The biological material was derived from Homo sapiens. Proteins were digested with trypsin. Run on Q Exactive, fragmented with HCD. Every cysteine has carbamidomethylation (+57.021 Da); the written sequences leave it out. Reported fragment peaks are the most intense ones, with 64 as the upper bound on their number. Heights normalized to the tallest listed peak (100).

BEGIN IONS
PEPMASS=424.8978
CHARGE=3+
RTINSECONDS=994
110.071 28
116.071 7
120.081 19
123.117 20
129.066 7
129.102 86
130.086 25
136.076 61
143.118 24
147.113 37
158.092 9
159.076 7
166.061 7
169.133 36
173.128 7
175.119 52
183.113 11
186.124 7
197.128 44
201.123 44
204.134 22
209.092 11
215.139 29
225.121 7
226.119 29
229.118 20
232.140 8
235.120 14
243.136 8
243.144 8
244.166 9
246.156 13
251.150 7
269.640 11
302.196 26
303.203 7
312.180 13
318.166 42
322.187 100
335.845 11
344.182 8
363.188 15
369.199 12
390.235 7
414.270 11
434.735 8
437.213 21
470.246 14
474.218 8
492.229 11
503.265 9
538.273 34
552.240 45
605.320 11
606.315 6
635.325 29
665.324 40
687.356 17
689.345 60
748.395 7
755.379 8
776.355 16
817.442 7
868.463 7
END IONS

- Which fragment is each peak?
  y1 +K (147.113), y2 +G (204.134), y3 +V (303.203), y4 +S (390.235), y7 +PSD (689.345), y8 +K (817.442), b2 +VE (229.118), y1-H2O (129.102), y1-NH3 (130.086), y2-H2O (186.124), a2 (201.123)

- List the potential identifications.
  VELNKPSDSVGK
Match confidence: secure, 99%

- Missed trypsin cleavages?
  None.